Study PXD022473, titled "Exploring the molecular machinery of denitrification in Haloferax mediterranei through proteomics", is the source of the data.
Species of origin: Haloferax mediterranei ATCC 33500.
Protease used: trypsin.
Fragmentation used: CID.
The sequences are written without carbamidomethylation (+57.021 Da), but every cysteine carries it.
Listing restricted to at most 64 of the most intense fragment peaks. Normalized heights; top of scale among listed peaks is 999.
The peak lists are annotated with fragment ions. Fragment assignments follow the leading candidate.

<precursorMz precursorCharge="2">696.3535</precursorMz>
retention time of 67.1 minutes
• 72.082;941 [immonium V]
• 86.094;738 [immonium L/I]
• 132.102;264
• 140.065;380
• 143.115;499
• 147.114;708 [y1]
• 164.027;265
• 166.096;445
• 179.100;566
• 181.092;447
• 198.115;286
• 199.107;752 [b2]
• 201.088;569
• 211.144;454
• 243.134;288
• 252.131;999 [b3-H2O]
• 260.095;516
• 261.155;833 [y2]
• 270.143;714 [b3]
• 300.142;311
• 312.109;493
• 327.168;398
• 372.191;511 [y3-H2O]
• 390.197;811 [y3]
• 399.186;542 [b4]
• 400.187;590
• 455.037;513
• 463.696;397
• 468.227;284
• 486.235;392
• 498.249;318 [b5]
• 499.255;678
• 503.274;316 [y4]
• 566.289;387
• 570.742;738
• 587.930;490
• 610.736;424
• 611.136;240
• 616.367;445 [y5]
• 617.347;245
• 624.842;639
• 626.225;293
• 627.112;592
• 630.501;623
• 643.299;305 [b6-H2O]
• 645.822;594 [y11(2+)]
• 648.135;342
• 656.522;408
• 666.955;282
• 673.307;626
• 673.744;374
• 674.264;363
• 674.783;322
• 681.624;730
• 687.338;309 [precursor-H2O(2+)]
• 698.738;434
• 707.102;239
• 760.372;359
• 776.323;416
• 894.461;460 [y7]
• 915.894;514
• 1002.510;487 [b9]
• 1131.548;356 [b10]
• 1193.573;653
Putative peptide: TPAEVYDLIENK
Est. probability: 99%
Modified residues: none
Formula: C62H98N14O22
Theoretical neutral mass: 1390.6980 Da
Mass error: -4.0 ppm
Share of listed intensity explained: 36%
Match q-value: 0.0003